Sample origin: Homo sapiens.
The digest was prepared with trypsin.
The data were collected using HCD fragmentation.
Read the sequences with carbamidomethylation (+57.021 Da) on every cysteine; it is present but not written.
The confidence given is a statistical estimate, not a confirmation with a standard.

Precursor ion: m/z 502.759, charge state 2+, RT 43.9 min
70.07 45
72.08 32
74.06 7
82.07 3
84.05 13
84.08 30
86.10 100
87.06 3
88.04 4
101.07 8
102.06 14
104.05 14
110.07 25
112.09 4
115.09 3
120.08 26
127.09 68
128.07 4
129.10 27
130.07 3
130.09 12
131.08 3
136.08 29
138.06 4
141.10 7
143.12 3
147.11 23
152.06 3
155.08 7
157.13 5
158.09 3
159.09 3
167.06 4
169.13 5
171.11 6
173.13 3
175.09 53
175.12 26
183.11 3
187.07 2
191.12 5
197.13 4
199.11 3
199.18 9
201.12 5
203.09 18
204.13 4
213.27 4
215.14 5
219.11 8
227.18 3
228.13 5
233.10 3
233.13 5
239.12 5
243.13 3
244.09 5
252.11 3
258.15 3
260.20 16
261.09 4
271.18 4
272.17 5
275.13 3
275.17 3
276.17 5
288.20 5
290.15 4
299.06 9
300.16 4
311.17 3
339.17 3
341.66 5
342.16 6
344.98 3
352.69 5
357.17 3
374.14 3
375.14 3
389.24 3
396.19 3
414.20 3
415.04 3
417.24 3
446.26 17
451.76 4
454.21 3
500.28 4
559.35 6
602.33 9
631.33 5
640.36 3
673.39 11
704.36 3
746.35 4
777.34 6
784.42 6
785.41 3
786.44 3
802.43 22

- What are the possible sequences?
  AMENIGELK
P(correct): 99%

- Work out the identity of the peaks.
  147.11 [y1], 260.20 [y2], 389.24 [y3], 446.26 [y4], 559.35 [y5], 673.39 [y6], 802.43 [y7], 203.09 [b2], 129.10 [y1-H2O], 130.09 [y1-NH3], 784.42 [y7-H2O], 785.41 [y7-NH3], 175.09 [a2], 300.16 [int(IGE)], 339.17 [int(ENI-H2O)], 357.17 [int(ENI)], 375.14 [int(MEN)], 414.20 [int(ENIG)], 84.05 [Imm-E-H2O], 84.08 [Imm-K-NH3], 86.10 [Imm-L/I], 87.06 [Imm-N], 102.06 [Imm-E], 104.05 [Imm-M]

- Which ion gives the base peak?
  The signal at m/z 86.10 is annotated Imm-L/I: the immonium ion of leucine or isoleucine.

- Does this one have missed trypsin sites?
  Missed sites: 0.

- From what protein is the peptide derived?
  Probable ATP-dependent RNA helicase DDX46 (DDX46, Q7L014), residues 178 to 186.

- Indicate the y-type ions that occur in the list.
  y1, y2, y3, y4, y5, y6 and y7.